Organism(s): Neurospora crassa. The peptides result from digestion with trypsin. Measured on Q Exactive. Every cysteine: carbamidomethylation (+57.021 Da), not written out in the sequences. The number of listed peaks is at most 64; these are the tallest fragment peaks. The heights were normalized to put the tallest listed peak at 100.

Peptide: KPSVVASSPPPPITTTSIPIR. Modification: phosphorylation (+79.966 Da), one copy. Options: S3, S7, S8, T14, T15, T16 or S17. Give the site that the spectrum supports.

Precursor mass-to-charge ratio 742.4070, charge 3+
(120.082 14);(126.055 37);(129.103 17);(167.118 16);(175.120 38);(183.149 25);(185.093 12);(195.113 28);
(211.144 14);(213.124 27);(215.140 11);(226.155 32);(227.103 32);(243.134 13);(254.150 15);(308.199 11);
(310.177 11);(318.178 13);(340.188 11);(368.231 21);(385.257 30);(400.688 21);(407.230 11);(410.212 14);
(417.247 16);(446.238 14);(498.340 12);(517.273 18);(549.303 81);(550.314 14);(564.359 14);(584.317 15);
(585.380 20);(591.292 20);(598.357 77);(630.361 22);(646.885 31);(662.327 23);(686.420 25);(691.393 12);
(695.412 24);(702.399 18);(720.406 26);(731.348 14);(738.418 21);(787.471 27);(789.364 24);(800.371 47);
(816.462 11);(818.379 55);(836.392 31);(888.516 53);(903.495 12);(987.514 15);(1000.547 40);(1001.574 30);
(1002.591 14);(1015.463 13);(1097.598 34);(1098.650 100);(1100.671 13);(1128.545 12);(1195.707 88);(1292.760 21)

KPS(ph)VVASSPPPPITTTSIPIR, with S3 as the site. S3 accounts for b5 at 591.292 and b6 at 662.327, which S7 cannot do. It is S3, and not S8, that fits b5 at 591.292 and b6 at 662.327. Putting the modification on S3 matches y11++ at 598.357, y10 at 1098.650 and y11 at 1195.707; putting it on T14 does not.

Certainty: 0.90
Peak identities: 1098.650 -> y10; 1195.707 -> y11; 598.357 -> y11++; 818.379 -> b8-H2O; 888.516 -> y8; 175.120 -> y1; 226.155 -> b2; 646.885 -> y12++; 836.392 -> b8; 385.257 -> y3; 195.113 -> int(PP); 787.471 -> y7; 686.420 -> y6; 183.149 -> int(PI-CO); 695.412 -> y13++; 662.327 -> b6; 368.231 -> y3-NH3; 1292.760 -> y12; 738.418 -> b8-H3PO4; 585.380 -> y5; 591.292 -> b5; 167.118 -> int(PP-CO); 731.348 -> b7-H2O; 211.144 -> int(PI); 564.359 -> b6-H3PO4; 185.093 -> int(SP); 498.340 -> y4; 308.199 -> int(PPI); 215.140 -> int(IT)